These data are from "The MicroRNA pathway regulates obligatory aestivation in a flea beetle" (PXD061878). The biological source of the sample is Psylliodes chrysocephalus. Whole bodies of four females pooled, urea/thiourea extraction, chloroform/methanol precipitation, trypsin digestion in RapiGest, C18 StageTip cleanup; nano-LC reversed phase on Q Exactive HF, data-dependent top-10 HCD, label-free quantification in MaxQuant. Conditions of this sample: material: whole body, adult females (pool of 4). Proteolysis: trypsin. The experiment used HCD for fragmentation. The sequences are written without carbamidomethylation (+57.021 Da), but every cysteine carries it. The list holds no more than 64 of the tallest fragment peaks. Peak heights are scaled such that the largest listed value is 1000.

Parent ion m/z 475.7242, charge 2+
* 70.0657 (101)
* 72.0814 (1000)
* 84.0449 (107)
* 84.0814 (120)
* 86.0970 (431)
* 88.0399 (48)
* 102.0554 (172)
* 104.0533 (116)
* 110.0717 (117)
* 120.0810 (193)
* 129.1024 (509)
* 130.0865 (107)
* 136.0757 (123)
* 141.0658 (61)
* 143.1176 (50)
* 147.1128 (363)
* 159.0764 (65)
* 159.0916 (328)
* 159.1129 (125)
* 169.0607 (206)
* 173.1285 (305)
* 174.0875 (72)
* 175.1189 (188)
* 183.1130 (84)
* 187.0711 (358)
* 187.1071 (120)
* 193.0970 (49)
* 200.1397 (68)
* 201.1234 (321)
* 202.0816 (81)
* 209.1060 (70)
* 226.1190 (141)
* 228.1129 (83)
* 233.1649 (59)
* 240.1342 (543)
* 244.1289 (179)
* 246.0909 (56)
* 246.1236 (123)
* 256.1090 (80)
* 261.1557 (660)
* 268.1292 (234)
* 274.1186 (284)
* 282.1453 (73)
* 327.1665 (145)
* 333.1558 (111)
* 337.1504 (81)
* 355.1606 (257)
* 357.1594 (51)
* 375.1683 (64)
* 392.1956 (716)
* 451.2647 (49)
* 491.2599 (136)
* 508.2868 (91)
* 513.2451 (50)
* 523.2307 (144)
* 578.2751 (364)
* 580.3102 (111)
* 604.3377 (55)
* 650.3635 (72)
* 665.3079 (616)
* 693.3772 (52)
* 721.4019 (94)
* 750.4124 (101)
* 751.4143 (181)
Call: EGVSWMNK - secure, 99%
Elemental formula: C41H63N11O13S | Intensity explained: 61% | Source protein: NADH dehydrogenase [ubiquinone] flavoprotein 1, mitochondrial (PSYICH_LOCUS5949, A0A9P0GCY7) | Protein positions: 402-409 | Observed mass: 949.434 Da | Stretches of unproven order: E1-G2
Ions assigned:
  72.0814 immonium V
  84.0449 immonium E-H2O
  84.0814 immonium K-NH3
  102.0554 a1
  104.0533 immonium M
  129.1024 y1-H2O
  130.0865 y1-NH3
  147.1128 y1
  159.0764 a2
  159.0916 immonium W
  159.1129 internal-VS-CO
  169.0607 b2-H2O
  187.0711 b2
  187.1071 internal-VS
  244.1289 y2-NH3
  246.0909 internal-MN
  246.1236 internal-SW-CO
  256.1090 internal-SW-H2O
  261.1557 y2
  268.1292 b3-H2O
  274.1186 internal-SW
  333.1558 y5^2
  355.1606 b4-H2O
  375.1683 y3-NH3
  392.1956 y3
  578.2751 y4
  665.3079 y5